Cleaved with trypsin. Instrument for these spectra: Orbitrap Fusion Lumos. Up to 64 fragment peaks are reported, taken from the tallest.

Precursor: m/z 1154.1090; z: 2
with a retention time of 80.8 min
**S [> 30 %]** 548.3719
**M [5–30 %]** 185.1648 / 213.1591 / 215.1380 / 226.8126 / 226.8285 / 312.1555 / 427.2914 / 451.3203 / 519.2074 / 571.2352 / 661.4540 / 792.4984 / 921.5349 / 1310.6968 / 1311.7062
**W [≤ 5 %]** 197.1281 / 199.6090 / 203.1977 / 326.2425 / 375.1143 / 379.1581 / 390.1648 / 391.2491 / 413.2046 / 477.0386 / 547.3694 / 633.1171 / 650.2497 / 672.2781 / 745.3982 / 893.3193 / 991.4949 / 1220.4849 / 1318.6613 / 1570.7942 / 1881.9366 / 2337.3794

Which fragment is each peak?
| m/z | ion |
|---|---|
| 185.1648 | a2 |
| 197.1281 | internal PV |
| 213.1591 | b2 |
| 215.1380 | internal IT |
| 312.1555 | internal PVD |
| 326.2425 | b3 |
| 375.1143 | internal DGSD |
| 390.1648 | internal PYE |
| 413.2046 | internal TPVD |
| 427.2914 | b4 |
| 451.3203 | y1 |
| 519.2074 | internal PYEE |
| 548.3719 | y2 |
| 571.2352 | internal PVDGSD |
| 650.2497 | internal PYEEM |
| 661.4540 | y3 |
| 792.4984 | y4 |
| 921.5349 | y5 |
| 991.4949 | y15++ |
| 1310.6968 | y8 |
| 1311.7062 | y8 iso1 |

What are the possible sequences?
LVITPVDGSDPYEEMIPK[TMTpro]
Probability: 99%

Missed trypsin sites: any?
Zero.